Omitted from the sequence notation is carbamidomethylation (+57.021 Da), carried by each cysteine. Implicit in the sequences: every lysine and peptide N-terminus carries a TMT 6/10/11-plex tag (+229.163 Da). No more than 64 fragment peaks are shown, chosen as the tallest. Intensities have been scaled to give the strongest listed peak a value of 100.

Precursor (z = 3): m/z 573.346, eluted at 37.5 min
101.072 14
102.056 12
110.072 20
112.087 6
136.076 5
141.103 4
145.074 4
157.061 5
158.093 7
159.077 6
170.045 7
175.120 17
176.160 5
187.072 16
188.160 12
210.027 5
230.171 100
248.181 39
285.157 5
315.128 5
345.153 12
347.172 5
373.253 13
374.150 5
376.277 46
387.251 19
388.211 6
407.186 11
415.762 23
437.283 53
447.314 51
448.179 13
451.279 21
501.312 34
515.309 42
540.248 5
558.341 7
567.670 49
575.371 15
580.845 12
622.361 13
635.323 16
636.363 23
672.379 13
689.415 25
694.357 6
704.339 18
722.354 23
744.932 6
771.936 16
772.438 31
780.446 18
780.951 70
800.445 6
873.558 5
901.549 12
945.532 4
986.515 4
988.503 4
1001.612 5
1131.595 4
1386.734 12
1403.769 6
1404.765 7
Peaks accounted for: imm(Q) 101.072, imm(E) 102.056, whole tag 230.171, int. GEGA 315.128, y1 376.277, b3++ 387.251, b4++ 415.762, y2 447.314, b5++ 451.279, b6++ 515.309, y3-NH3 558.341, precursor-NH3+++ 567.670, y3 575.371, b8++ 636.363, y4 689.415, y5-NH3 800.445, a5 873.558, b5 901.549, y7 945.532, y9 1131.595
First choice: KGEGAQNQAK
Probability correct: 99%
Modified residues: only the fixed ones
Matched intensity: 44%
Cleavages seen: 8 of 9
Source protein: Ribosome-binding protein 1 (Rrbp1, Q99PL5)
Organism: Mus musculus
Precursor neutral mass: 1717.016 Da
Stretches of unproven order: G2-E3

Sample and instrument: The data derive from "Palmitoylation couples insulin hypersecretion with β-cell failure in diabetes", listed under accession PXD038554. The sample derives from Mus musculus. Recorded for this sample: material: pancreatic islets; extract: acyl-RAC palmitoylated protein enrichment. Proteolytic enzyme: trypsin. The measurements were made on Q Exactive HF.